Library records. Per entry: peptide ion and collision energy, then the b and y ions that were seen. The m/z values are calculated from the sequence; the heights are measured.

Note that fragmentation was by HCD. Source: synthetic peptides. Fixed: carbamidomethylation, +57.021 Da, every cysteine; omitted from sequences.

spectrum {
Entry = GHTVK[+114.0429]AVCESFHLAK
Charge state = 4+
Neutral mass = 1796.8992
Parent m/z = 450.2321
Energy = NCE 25
#M/Z;relative abundance;annotation
147.113;280;y1
195.088;280;b2
218.150;130;y2
296.135;130;b3
319.174;200;b5^2
331.160;30;y8^3
331.234;90;y3
351.700;50;y6^2
354.693;140;b6^2
364.183;40;y9^3
395.204;140;b4
404.227;50;b7^2
416.222;60;y7^2
468.293;90;y4
468.575;100;y11^3
496.237;999;y8^2
535.280;110;y13^3
545.771;380;y9^2
551.272;70;b14^3
580.966;50;y14^3
581.290;420;y10^2
615.361;100;y5
637.342;90;b5
702.393;250;y6
708.379;130;b6
831.436;170;y7
991.467;150;y8
}

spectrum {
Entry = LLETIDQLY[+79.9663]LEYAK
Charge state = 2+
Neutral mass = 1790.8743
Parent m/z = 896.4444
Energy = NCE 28
#M/Z;relative abundance;annotation
147.113;60;y1
218.150;90;y2
227.175;470;b2
356.218;170;b3
381.213;90;y3
457.266;210;b4
510.256;90;y4
570.350;20;b5
611.773;70;y9^2
623.340;160;y5
685.377;40;b6
839.902;20;y13^2
866.370;390;y6
979.454;320;y7
1107.512;100;y8
1222.539;999;y9
1335.623;280;y10
1436.671;320;y11
1565.714;110;y12
}

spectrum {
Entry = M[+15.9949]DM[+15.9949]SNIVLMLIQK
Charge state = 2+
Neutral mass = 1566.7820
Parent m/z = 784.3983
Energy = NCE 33
#M/Z;relative abundance;annotation
147.113;288;y1
263.070;634;b2
275.171;672;y2
388.255;692;y3
410.105;423;b3
497.137;115;b4
501.340;653;y4
611.180;192;b5
632.380;596;y5
724.264;307;b6
745.464;826;y6
823.332;135;b7
844.532;999;y7
936.417;135;b8
957.617;307;y8
1067.457;96;b9
1071.659;211;y9
1158.692;307;y10
1180.541;38;b10
1305.727;58;y11
1420.754;58;y12
}

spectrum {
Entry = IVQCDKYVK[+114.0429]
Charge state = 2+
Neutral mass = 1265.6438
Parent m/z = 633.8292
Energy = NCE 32
#M/Z;relative abundance;annotation
213.160;310;b2
261.156;769;y1
341.218;120;b3
360.224;220;y2
523.287;110;y3
527.753;70;y7^2
577.287;150;y8^2
616.276;30;b5
651.382;90;y4
744.371;50;b6
766.409;180;y5
907.434;150;b7
926.440;999;y6
1006.503;160;b8
1054.499;330;y7
1153.567;120;y8
}

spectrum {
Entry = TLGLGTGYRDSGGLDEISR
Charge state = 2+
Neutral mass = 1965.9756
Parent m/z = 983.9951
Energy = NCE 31
#M/Z;relative abundance;annotation
175.119;360;y1
215.139;90;b2
262.151;130;y2
272.160;220;b3
375.235;230;y3
385.245;30;b4
504.278;999;y4
619.305;40;y5
684.331;40;y12^2
712.842;30;y13^2
732.360;40;b15^2
763.366;60;y14^2
789.410;40;y7
791.876;50;y15^2
846.432;90;y8
876.929;100;y17^2
933.464;589;y9
1034.526;380;b10
1048.491;150;y10
1121.559;50;b11
1178.580;30;b12
1235.601;40;b13
1348.686;40;b14
1463.713;599;b15
1592.755;160;b16
1705.839;40;b17
1792.871;80;b18
}

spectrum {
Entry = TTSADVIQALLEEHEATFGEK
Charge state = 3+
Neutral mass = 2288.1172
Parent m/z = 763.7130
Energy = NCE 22
#M/Z;relative abundance;annotation
203.103;260;b2
333.177;10;y3
361.172;10;b4
476.199;20;b5
575.267;30;b6
588.762;20;y10^2
645.304;20;y11^2
701.846;20;y12^2
737.365;70;y13^2
801.394;110;y14^2
857.936;250;y15^2
907.470;110;y16^2
964.984;240;y17^2
1000.502;160;y18^2
1044.018;999;y19^2
1094.542;30;y20^2
}

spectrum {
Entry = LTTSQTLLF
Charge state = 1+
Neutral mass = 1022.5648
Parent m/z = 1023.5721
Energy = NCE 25
#M/Z;relative abundance;annotation
215.139;64;b2
279.170;38;y2
316.187;26;b3
403.219;26;b4
493.302;38;y4
531.277;384;b5
621.361;90;y5
632.325;563;b6
708.393;26;y6
745.409;999;b7
809.440;38;y7
858.493;666;b8
}

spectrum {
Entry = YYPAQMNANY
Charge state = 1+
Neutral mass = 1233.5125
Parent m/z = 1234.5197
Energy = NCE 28
#M/Z;relative abundance;annotation
296.124;40;y2
327.134;80;b2
367.161;20;y3
424.187;40;b3
481.204;20;y4
495.224;30;b4
612.245;60;y5
623.282;110;b5
740.303;90;y6
754.323;160;b6
868.366;50;b7
908.393;999;y8
939.403;110;b8
1053.446;50;b9
1071.456;60;y9
}